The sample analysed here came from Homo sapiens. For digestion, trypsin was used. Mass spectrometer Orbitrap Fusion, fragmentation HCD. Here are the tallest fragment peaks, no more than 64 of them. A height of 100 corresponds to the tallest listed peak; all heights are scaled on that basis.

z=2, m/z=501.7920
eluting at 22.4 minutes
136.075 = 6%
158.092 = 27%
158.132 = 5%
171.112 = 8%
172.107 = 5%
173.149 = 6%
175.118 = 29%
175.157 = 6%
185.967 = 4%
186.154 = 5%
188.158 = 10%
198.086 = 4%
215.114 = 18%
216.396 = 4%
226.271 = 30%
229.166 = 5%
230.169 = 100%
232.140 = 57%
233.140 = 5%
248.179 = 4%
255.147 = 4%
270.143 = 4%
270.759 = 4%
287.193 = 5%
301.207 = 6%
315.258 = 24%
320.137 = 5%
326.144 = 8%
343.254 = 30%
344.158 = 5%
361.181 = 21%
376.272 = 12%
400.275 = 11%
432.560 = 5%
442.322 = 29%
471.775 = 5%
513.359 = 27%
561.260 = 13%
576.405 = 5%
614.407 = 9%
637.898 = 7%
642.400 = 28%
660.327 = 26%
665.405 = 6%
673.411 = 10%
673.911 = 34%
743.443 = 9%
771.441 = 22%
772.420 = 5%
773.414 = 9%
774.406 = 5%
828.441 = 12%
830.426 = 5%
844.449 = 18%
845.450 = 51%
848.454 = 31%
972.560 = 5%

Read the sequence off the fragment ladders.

With m/z 501.7920 and charge 2+, the precursor has a neutral mass of 1001.569 Da.

y ions read from the C-terminal end; the starting point is water plus a proton (19.018):
y1 175.118: +156.100 = R
y2 232.140: +57.022 = G
y3 361.181: +129.041 = E
y5 561.260: +200.079 = a mass that would fit A + E
y6 660.327: +99.067 = V
What remains between the final y ion and the whole peptide (MH+)? 342.25 = L/I with the terminal +229.16

b ions in order from the N-terminus, measured from a proton (1.007):
b1 343.254: +342.247 = L/I with the terminal +229.16
b2 442.322: +99.068 = V
b3 513.359: +71.037 = A
b4 642.400: +129.041 = E
b5 771.441: +129.041 = E
How far from the last b ion to MH+ minus water? 213.13 = a mass that would fit G + R, or N + V

Answer: the peptide is [TMT6plex]-IVAEEGR, with calculated mass 1001.571 Da. The mass differences alone cannot distinguish L from I.

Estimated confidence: very high, 98%
Peak identities:
158.092	y1-NH3+
171.112	internal VA
175.118	y1+
215.114	y2-NH3+
230.169	intact tag
232.140	y2+
315.258	a1+
343.254	b1+
344.158	y3-NH3+
361.181	y3+
442.322	b2+
513.359	b3+
561.260	y5+
614.407	a4+
642.400	b4+
660.327	y6+
743.443	a5+
771.441	b5+